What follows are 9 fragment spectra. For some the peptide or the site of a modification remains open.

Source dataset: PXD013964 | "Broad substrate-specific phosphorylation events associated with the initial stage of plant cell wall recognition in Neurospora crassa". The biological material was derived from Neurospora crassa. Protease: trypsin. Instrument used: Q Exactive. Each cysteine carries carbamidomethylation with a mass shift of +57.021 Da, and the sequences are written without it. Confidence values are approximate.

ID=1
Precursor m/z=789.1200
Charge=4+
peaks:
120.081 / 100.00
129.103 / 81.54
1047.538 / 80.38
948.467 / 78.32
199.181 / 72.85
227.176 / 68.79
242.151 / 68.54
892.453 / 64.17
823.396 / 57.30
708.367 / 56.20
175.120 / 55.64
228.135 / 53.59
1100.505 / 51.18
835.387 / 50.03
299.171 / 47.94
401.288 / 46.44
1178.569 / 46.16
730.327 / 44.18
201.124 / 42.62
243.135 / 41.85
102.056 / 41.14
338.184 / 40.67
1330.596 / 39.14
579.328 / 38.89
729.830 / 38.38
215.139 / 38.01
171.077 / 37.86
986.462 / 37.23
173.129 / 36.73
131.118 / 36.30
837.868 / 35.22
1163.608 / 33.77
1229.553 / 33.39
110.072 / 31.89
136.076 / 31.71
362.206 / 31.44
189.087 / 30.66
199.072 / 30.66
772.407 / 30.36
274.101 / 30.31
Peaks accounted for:
y4: 579.33
y5: 708.37
y6: 823.40
y7: 986.46
y8: 1100.51
y9: 1229.55
y10: 1330.60
y12 2+: 729.83
y14 2+: 837.87
b2: 201.12
b7: 835.39
b8: 948.47
b9: 1047.54
y1-H2O: 129.10
a2: 173.13
internal ST-H2O: 171.08
internal ST: 189.09
internal EI-CO: 215.14
internal EI: 243.14
imm. E: 102.06
imm. F: 120.08
imm. Y: 136.08
y12 2+ iso1: 730.33
Proposed peptide: LSDDFKEIVIESTSEGATENYDEFREK isolated at M+2
Estimated probability: 99%
Other contenders: none
Cleavages seen: 13 of 26; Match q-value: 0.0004; Species: Neurospora crassa; Stretches of unproven order: L1-S2, D3-E7, I10-T13, S14-E15, G16-A17, F24-K27

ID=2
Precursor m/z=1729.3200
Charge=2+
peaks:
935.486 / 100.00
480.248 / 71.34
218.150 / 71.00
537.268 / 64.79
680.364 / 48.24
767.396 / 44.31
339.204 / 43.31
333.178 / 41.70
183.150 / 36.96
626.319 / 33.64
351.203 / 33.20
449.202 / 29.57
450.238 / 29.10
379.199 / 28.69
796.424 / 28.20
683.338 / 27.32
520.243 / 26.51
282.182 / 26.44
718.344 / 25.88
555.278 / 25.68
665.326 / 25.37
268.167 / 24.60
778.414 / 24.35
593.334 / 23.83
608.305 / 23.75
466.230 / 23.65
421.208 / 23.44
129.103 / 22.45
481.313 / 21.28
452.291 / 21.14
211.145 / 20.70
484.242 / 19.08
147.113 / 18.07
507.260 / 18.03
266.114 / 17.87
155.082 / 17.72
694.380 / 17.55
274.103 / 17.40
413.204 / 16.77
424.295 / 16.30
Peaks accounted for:
y1: 147.11
y2: 218.15
y3: 333.18
y4: 480.25
y5: 593.33
y6: 680.36
y7: 767.40
y9: 935.49
b6: 555.28
b7: 626.32
b8: 683.34
b9: 796.42
y1-H2O: 129.10
b6-H2O: 537.27
b7-H2O: 608.31
b8-H2O: 665.33
b9-H2O: 778.41
internal GP: 155.08
internal PL-CO: 183.15
internal PL: 211.15
internal GPL: 268.17
internal SEG: 274.10
internal PLA: 282.18
internal GPLA: 339.20
internal PLAGI: 452.29
Proposed peptide: ASEGPLAGILAYTEDEVVSSDMNGNPASSIFDAK isolated at M+2
Estimated probability: 70%
Other contenders: ASEGPLAGILAYTEDEVVSSDMN(deam)GNPASSIFDAK isolated at M+1 (confidence 15%); ASEGPLAGILAYTEDEVVSSDMNGN(deam)PASSIFDAK isolated at M+1 (confidence 5%)
The extra dalton could be deamidation or an isotope peak.
Species: Neurospora crassa

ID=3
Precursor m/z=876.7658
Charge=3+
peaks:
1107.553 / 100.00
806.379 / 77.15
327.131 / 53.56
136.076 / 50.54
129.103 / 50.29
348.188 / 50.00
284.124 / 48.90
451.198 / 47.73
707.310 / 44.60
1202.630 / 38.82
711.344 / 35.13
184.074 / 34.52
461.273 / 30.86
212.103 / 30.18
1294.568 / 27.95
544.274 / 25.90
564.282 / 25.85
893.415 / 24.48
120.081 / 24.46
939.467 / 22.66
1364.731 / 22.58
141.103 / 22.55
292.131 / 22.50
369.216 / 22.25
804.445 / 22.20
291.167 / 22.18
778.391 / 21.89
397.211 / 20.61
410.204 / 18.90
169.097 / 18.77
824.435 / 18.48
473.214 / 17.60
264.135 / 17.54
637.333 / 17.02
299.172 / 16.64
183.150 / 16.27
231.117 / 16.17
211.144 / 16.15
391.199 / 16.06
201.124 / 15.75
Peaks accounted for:
y3: 291.17
y4: 451.20
y5: 564.28
y6: 711.34
y7: 824.44
y8: 939.47
y10: 1107.55
b4: 473.21
b6: 707.31
b7: 806.38
b8: 893.42
b12: 1294.57
y1-H2O: 129.10
y11-H2O: 1202.63
a7: 778.39
internal PA-CO: 141.10
internal PA: 169.10
internal LP-CO: 183.15
internal LP: 211.14
internal PAD: 284.12
internal LPAD: 397.21
internal PADIF: 544.27
imm. F: 120.08
imm. Y: 136.08
Proposed peptide: NRSDAYVSTQDGLLPADIFICGSK isolated at M+1
Estimated probability: 99%
Other contenders: none
Cleavages seen: 12 of 23; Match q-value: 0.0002; Species: Neurospora crassa; Stretches of unproven order: N1-D4, A5-Y6, T9-G12, P15-A16, G22-K24

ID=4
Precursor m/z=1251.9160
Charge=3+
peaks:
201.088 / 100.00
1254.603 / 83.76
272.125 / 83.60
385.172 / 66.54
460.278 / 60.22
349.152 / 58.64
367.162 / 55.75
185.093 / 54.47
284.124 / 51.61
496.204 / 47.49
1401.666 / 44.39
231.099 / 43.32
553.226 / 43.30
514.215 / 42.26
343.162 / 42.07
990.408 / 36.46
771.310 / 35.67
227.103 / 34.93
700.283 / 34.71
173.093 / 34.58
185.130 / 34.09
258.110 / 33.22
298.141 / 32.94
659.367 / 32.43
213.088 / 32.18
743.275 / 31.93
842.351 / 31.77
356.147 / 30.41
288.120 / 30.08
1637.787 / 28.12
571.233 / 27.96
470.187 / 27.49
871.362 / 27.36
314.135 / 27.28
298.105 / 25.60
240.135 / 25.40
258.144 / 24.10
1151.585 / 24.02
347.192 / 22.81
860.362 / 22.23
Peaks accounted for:
y3: 347.19
y4: 460.28
y6: 659.37
y10: 1151.59
y12: 1401.67
y14: 1637.79
y21 2+: 1254.60
b2: 201.09
b9: 860.36
y2-H2O: 258.14
b3-H2O: 284.12
b4-H2O: 385.17
b5-H2O: 514.22
b6-H2O: 571.23
b7-H2O: 700.28
b8-H2O: 771.31
b9-H2O: 842.35
a2: 173.09
internal AI: 185.13
internal TE-H2O: 213.09
internal PE: 227.10
internal TE: 231.10
internal GEA: 258.11
internal EAA: 272.13
internal TEG: 288.12
internal EAAA: 343.16
internal PEE: 356.15
internal PEEEEE: 743.28
Proposed peptide: EATTEGEAAAEAIPEEEEEKHVSYSEYLAQLAEK isolated at M+2
Estimated probability: 90%
Other contenders: none
Cleavages seen: 9 of 33; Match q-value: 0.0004; Species: Neurospora crassa; Stretches of unproven order: E1-A2, T3-A9, A10-I13, P14-K20, H21-V22, S23-Y24, S25-L28, A29-Q30, A32-K34

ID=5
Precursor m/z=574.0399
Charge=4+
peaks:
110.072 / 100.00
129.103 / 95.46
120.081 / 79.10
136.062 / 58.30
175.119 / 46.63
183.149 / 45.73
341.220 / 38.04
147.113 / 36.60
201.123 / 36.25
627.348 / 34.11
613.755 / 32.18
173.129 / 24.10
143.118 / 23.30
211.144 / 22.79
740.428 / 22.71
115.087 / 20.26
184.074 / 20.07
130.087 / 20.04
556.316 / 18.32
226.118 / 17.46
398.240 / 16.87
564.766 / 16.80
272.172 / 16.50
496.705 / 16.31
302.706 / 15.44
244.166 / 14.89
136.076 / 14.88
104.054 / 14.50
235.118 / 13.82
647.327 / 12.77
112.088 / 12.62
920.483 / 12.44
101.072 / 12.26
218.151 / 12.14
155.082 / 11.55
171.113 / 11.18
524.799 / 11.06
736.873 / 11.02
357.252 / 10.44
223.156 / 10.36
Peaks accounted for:
y1: 147.11
y2: 244.17
y3: 341.22
y3 2+: 171.11
y4: 398.24
y6: 556.32
y7: 627.35
y8: 740.43
b2: 235.12
y1-H2O: 129.10
y1-NH3: 130.09
b9-H2O 2+: 496.71
b11-H2O 2+: 613.76
internal GP: 155.08
internal PL-CO: 183.15
internal PL: 211.14
internal AGP: 226.12
imm. H: 110.07
imm. F: 120.08
Proposed peptide: PHS(ph)AHLGETFSVPLIASAGPPK
Estimated probability: 40%
Other contenders: PHSAHLGETFS(ph)VPLIASAGPPK (confidence 35%); PHSAHLGET(ph)FSVPLIASAGPPK (confidence 15%)
The doubt is over which residue is modified.
Species: Neurospora crassa

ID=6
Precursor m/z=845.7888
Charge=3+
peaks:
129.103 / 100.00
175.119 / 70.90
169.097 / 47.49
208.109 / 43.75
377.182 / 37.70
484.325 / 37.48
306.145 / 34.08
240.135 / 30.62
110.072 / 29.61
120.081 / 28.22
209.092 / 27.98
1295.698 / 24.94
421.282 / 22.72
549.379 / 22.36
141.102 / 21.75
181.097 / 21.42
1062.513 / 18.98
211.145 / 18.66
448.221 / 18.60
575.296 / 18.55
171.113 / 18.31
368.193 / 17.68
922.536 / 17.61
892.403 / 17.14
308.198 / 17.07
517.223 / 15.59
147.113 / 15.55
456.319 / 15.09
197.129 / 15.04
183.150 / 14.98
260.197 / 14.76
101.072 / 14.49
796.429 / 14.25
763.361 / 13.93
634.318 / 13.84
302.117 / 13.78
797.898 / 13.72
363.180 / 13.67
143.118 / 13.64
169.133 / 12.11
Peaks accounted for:
y1: 175.12
y4: 484.33
y7-H3PO4: 796.43
y12-H3PO4: 1295.70
y17-H3PO4 2+: 922.54
b2-H2O: 208.11
b2-NH3: 209.09
b3-NH3: 306.15
b4-NH3: 377.18
b5-NH3: 448.22
b6-H2O: 575.30
a1: 101.07
internal PAA: 240.14
internal PPL: 308.20
internal PAAQ: 368.19
internal PPLI: 421.28
internal PPLIK: 549.38
Proposed peptide: QPPAAQPPLIKPTSTLENS(ph)PVIR isolated at M+1
Estimated probability: 60%
Other contenders: none

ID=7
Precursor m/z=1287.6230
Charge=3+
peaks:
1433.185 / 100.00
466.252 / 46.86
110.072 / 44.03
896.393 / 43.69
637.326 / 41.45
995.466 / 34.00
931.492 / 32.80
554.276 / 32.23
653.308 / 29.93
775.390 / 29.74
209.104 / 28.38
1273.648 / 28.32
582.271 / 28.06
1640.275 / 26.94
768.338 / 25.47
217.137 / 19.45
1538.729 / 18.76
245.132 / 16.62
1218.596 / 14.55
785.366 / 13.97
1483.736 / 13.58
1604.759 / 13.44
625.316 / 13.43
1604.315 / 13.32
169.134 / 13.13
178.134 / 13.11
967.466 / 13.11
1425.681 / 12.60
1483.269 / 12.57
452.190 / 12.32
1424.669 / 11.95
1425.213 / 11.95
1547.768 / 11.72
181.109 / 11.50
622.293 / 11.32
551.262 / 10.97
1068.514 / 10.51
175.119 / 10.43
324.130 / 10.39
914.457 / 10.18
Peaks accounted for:
y1: 175.12
y6: 775.39
y7: 931.49
y7 2+: 466.25
y10: 1273.65
y10 2+: 637.33
b2: 245.13
b5: 582.27
b6: 653.31
b7: 768.34
b8: 896.39
b9: 995.47
y7-NH3: 914.46
y12-H2O: 1483.74
a2: 217.14
a5: 554.28
a6: 625.32
a9: 967.47
internal AH-CO: 181.11
internal AH: 209.10
internal HAD: 324.13
internal HADQ: 452.19
imm. H: 110.07
Proposed peptide: LMEAHADQVPWFGLEQEYTLLDINDRPYGWPR isolated at M+1
Estimated probability: 80%
Other contenders: LMEAHADQVPWFGLEQ(deam)EYTLLDINDRPYGWPR (confidence 5%)
The extra dalton could be deamidation or an isotope peak.
Species: Neurospora crassa

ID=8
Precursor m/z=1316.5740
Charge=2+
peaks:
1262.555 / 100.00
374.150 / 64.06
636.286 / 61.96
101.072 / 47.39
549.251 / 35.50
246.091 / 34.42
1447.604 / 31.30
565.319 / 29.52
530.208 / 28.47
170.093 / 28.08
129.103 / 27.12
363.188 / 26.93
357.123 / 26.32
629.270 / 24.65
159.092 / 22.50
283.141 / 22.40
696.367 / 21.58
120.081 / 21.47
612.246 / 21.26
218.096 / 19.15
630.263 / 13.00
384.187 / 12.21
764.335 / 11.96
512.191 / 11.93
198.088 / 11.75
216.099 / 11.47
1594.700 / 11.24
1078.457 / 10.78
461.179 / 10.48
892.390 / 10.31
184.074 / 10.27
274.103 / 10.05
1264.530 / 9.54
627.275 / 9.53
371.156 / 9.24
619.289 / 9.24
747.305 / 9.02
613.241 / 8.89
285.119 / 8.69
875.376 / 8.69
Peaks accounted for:
y3: 363.19
y5: 549.25
y6: 636.29
y7: 764.34
y8: 892.39
y10: 1078.46
y12: 1262.56
y15: 1447.60
y16: 1594.70
b2: 246.09
b3: 374.15
b4: 461.18
y1-H2O: 129.10
y7-NH3: 747.31
y8-NH3: 875.38
b3-NH3: 357.12
b5-H2O: 530.21
b6-H2O: 629.27
b6-NH3: 630.26
a2: 218.10
internal QS-H2O: 198.09
internal QS: 216.10
internal SGE: 274.10
internal GGAP: 283.14
internal PSGE: 371.16
internal PSGEQQ: 627.28
imm. Q: 101.07
imm. F: 120.08
imm. W: 159.09
Proposed peptide: NMQSSVFGWFGGAPSGEQQSGESEK isolated at M+1
Estimated probability: 99%
Other contenders: none
Cleavages seen: 12 of 24; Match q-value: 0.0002; Species: Neurospora crassa; Stretches of unproven order: N1-M2, S5-W9, G11-A13, P14-S15, G16-E17, G21-E22, S23-K25

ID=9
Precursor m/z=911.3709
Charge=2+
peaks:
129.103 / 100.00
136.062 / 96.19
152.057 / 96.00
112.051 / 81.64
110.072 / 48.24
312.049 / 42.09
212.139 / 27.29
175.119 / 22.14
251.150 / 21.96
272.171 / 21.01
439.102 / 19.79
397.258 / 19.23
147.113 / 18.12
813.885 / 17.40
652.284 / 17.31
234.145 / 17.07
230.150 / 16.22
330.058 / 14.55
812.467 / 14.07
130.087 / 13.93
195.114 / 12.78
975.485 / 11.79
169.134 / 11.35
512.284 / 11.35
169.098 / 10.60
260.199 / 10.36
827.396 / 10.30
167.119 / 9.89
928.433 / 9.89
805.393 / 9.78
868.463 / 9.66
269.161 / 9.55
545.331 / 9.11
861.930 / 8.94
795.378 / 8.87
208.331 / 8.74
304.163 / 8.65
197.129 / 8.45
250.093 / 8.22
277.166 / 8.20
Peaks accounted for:
y1: 147.11
y2: 260.20
y3: 397.26
y4: 512.28
y7: 827.40
y8: 928.43
b2: 230.15
y1-H2O: 129.10
y1-NH3: 130.09
b2-H2O: 212.14
imm. H: 110.07
Proposed peptide: KTT(ph)S(ph)DSLTAEDDHLK isolated at M+1
Estimated probability: 30%
Other contenders: KTTS(ph)DS(ph)LTAEDDHLK isolated at M+1 (confidence 25%); KTT(ph)SDS(ph)LTAEDDHLK isolated at M+1 (confidence 20%); KT(ph)TS(ph)DSLTAEDDHLK isolated at M+1 (confidence 5%)
The doubt is over which residue is modified.